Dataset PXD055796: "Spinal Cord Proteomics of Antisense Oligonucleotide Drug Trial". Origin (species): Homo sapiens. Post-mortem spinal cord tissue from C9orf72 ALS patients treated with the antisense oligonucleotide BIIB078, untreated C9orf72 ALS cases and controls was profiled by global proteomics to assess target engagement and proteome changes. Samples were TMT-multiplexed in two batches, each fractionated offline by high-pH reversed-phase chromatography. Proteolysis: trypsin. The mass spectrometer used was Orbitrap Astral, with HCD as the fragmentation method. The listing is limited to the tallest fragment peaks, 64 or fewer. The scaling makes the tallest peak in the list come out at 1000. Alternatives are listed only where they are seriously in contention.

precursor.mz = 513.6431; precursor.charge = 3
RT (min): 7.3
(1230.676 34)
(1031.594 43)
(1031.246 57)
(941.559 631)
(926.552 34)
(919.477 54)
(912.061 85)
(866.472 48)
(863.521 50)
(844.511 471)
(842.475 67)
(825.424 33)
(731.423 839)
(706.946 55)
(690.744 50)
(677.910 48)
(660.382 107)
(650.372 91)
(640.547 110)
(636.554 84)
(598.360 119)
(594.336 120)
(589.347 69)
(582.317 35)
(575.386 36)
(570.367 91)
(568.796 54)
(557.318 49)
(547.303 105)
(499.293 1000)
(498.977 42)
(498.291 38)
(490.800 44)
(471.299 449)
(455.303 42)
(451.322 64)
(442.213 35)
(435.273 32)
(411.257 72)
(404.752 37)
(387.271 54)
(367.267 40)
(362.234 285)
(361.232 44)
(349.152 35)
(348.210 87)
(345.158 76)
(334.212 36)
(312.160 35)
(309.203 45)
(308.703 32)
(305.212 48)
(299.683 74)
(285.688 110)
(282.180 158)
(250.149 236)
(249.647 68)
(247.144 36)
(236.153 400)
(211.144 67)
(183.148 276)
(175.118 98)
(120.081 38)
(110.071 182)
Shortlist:
1. [TMTpro]-GHVPLALC[Carbamidomethyl]VLR (confidence 99%)
Modifications: a TMTpro tag on the N-terminus and carbamidomethylation on C8
Precursor error: -0.8 ppm
Share of listed intensity explained: 69%
Cleavages seen: 9 of 10
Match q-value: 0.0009
Protein match: Acyl-CoA synthetase short-chain family member 3, mitochondrial (ACSS3, Q9H6R3)
Protein's organism: Homo sapiens
Annotated peaks:
(1230.676 34) <unassigned>
(1031.594 43) <unassigned>
(1031.246 57) <unassigned>
(941.559 631) <y8>
(926.552 34) <unassigned>
(919.477 54) <unassigned>
(912.061 85) <unassigned>
(866.472 48) <unassigned>
(863.521 50) <unassigned>
(844.511 471) <y7>
(842.475 67) <unassigned>
(825.424 33) <unassigned>
(731.423 839) <y6>
(706.946 55) <unassigned>
(690.744 50) <unassigned>
(677.910 48) <unassigned>
(660.382 107) <y5>
(650.372 91) <unassigned>
(640.547 110) <unassigned>
(636.554 84) <unassigned>
(598.360 119) <b3>
(594.336 120) <unassigned>
(589.347 69) <y10^2>
(582.317 35) <unassigned>
(575.386 36) <unassigned>
(570.367 91) <a3>
(568.796 54) <unassigned>
(557.318 49) <unassigned>
(547.303 105) <y4>
(499.293 1000) <b2>
(498.977 42) <unassigned>
(498.291 38) <unassigned>
(490.800 44) <unassigned>
(471.299 449) <a2>
(455.303 42) <unassigned>
(451.322 64) <unassigned>
(442.213 35) <unassigned>
(435.273 32) <unassigned>
(411.257 72) <unassigned>
(404.752 37) <b5^2>
(387.271 54) <y3>
(367.267 40) <unassigned>
(362.234 285) <b1>
(361.232 44) <unassigned>
(349.152 35) <unassigned>
(348.210 87) <b4^2>
(345.158 76) <int. ALC[Carbamidomethyl]>
(334.212 36) <unassigned>
(312.160 35) <unassigned>
(309.203 45) <unassigned>
(308.703 32) <unassigned>
(305.212 48) <whole tag>
(299.683 74) <b3^2>
(285.688 110) <unassigned>
(282.180 158) <int. PLA>
(250.149 236) <b2^2>
(249.647 68) <unassigned>
(247.144 36) <unassigned>
(236.153 400) <unassigned>
(211.144 67) <int. PL>
(183.148 276) <int. PL-28>
(175.118 98) <y1>
(120.081 38) <unassigned>
(110.071 182) <H immonium>